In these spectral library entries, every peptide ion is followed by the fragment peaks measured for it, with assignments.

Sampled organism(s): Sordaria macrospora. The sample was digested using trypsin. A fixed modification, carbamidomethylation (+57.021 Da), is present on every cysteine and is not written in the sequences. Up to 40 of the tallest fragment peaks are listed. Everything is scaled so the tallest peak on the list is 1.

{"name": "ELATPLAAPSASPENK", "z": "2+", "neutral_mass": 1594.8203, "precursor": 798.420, "mz": [1353.698, 1282.666, 1181.621, 1163.605, 1084.564, 971.480, 900.443, 829.405, 812.378, 811.396, 749.417, 732.351, 695.374, 678.380, 668.350, 645.318, 607.345, 591.312, 574.283, 487.251, 454.266, 415.218, 397.208, 379.198, 353.219, 325.222, 314.171, 296.161, 282.181, 268.165, 261.156, 243.134, 225.123, 215.139, 211.144, 197.128, 183.149, 173.092, 155.082, 145.097], "ab": [0.06, 0.08, 1.00, 0.04, 0.09, 0.34, 0.37, 0.80, 0.03, 0.05, 0.04, 0.03, 0.06, 0.05, 0.03, 0.04, 0.05, 0.10, 0.10, 0.25, 0.03, 0.08, 0.16, 0.06, 0.10, 0.03, 0.17, 0.12, 0.12, 0.08, 0.04, 0.19, 0.05, 0.18, 0.07, 0.04, 0.09, 0.10, 0.03, 0.06], "label": ["y(14)", "y(13)", "y(12)", "y(12)-H2O", "y(11)", "y(10)", "y(9)", "y(8)", "y(8)-NH3", "y(8)-H2O", "b(8)-H2O", "y(7)", "", "b(7)-H2O", "y(14)-H2O++", "y(6)", "b(6)-H2O", "y(12)++", "y(5)", "y(4)", "", "b(4)", "b(4)-H2O", "", "int. PLAA", "", "b(3)", "b(3)-H2O", "int. PLA", "", "y(2)", "b(2)", "b(2)-H2O", "a(2)", "int. PL", "", "int. PL-CO", "int. AT", "int. AT-H2O", "int. AT-CO"]}
Conf.: near certain

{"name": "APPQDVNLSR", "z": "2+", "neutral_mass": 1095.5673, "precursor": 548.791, "mz": [1409.716, 928.481, 859.458, 831.433, 814.403, 703.372, 676.298, 625.378, 588.349, 563.283, 513.272, 489.278, 474.269, 464.747, 438.197, 395.240, 394.213, 288.201, 231.043, 226.119, 195.112, 187.144, 177.033, 175.119, 169.097, 157.134, 147.113, 141.102, 136.076, 130.050, 129.102, 126.055, 120.081, 115.087, 110.071, 102.056, 101.071, 86.097, 84.081, 84.045], "ab": [0.09, 1.00, 0.04, 0.10, 0.03, 0.15, 0.02, 0.02, 0.10, 0.02, 0.55, 0.05, 0.08, 0.22, 0.03, 0.01, 0.01, 0.06, 0.04, 0.05, 0.01, 0.04, 0.04, 0.08, 0.32, 0.03, 0.03, 0.55, 0.03, 0.02, 0.17, 0.03, 0.03, 0.02, 0.08, 0.03, 0.02, 0.15, 0.08, 0.04], "label": ["", "y(8)", "", "y(7)", "y(7)-NH3", "y(6)", "", "", "y(5)", "", "y(9)++", "y(4)", "", "y(8)++", "int. PPQD", "", "b(4)", "", "", "int. PQ", "int. PP", "", "", "y(1)", "b(2)", "", "", "a(2)", "", "", "", "", "", "", "", "", "immonium Q", "immonium L/I", "", "immonium Q-NH3"]}
Conf.: near certain

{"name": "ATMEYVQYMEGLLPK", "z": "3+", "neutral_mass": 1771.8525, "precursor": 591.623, "mz": [1274.706, 1215.529, 1074.527, 1061.537, 968.402, 962.432, 950.498, 794.362, 787.443, 730.403, 695.303, 677.291, 656.398, 617.327, 606.256, 596.240, 582.810, 578.228, 527.351, 525.199, 424.152, 391.200, 362.142, 357.250, 301.827, 301.784, 300.156, 267.116, 261.091, 244.165, 233.095, 226.155, 173.092, 171.149, 147.113, 145.097, 136.076, 129.102, 126.498, 126.477], "ab": [0.07, 0.06, 0.07, 0.09, 0.06, 0.07, 0.46, 0.21, 0.37, 0.08, 0.09, 0.07, 0.57, 0.07, 0.06, 0.17, 0.06, 0.17, 0.31, 0.06, 0.20, 0.07, 0.07, 0.17, 0.69, 0.08, 0.09, 0.06, 0.32, 0.90, 0.08, 0.17, 0.13, 0.18, 0.14, 0.20, 1.00, 0.17, 0.06, 0.07], "label": ["", "", "", "y(9)-NH3", "", "", "y(8)", "", "y(7)", "", "b(6)", "b(6)-H2O", "y(6)", "", "", "b(5)", "", "b(5)-H2O", "y(5)", "int. TMEY", "int. MEY", "int. YVQ", "", "y(3)", "", "", "int. EGL", "", "int. ME", "y(2)", "int. TM", "y(2)-H2O", "b(2)", "", "y(1)", "a(2)", "immonium Y", "y(1)-H2O", "", ""]}
Conf.: near certain

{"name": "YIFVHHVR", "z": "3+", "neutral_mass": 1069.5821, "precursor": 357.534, "mz": [794.439, 647.374, 548.304, 531.275, 454.264, 411.246, 397.724, 394.221, 384.204, 374.194, 324.192, 277.154, 275.123, 274.656, 274.187, 261.160, 249.159, 237.135, 233.165, 220.108, 219.149, 206.127, 197.004, 175.119, 147.044, 136.076, 126.461, 120.081, 119.049, 110.071, 91.055, 86.097], "ab": [0.05, 0.16, 0.46, 0.01, 0.04, 0.39, 0.14, 0.01, 0.06, 0.01, 0.06, 0.03, 0.03, 0.31, 0.07, 0.07, 0.37, 0.06, 0.09, 0.02, 0.21, 0.04, 0.03, 0.11, 0.04, 1.00, 0.01, 0.23, 0.04, 0.20, 0.04, 0.29], "label": ["y(6)", "y(5)", "y(4)", "y(4)-NH3", "y(7)++", "y(3)", "y(6)++", "y(3)-NH3", "int. FVH", "int. VHH", "y(5)++", "b(2)", "int. HH", "y(4)++", "y(2)", "int. IF", "a(2)", "int. VH", "int. IF-CO", "", "", "y(3)++", "", "y(1)", "", "immonium Y", "", "immonium F", "", "immonium H", "", "immonium L/I"]}
Conf.: near certain

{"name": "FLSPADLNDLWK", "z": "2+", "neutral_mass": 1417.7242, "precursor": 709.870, "mz": [1182.516, 1158.575, 1071.542, 995.502, 974.495, 903.456, 788.425, 739.346, 713.313, 691.722, 675.345, 626.271, 561.301, 536.274, 446.273, 371.154, 348.192, 333.193, 303.212, 284.122, 277.117, 261.159, 256.129, 238.117, 233.164, 201.123, 198.469, 195.087, 185.092, 175.118, 169.097, 159.092, 157.097, 147.112, 141.102, 136.075, 130.086, 129.102, 120.081, 110.071], "ab": [0.05, 0.52, 0.70, 0.11, 0.67, 0.61, 0.25, 0.06, 0.05, 0.12, 0.24, 0.15, 0.07, 0.20, 0.09, 0.05, 0.18, 0.17, 0.12, 0.11, 0.05, 0.62, 0.06, 0.09, 1.00, 0.09, 0.05, 0.05, 0.16, 0.11, 0.10, 0.14, 0.15, 0.21, 0.08, 0.09, 0.05, 0.13, 0.87, 0.30], "label": ["", "y(10)", "y(9)", "", "y(8)", "y(7)", "y(6)", "", "", "", "y(5)", "int. PADLND", "y(4)", "y(9)++", "y(3)", "int. SPAD", "b(3)", "y(2)", "", "int. PAD", "", "b(2)", "int. SPA", "int. SPA-H2O", "a(2)", "int. LS", "", "", "int. SP", "", "int. PA", "immonium W", "int. SP-CO", "y(1)", "int. PA-CO", "", "y(1)-NH3", "y(1)-H2O", "immonium F", ""]}
Conf.: near certain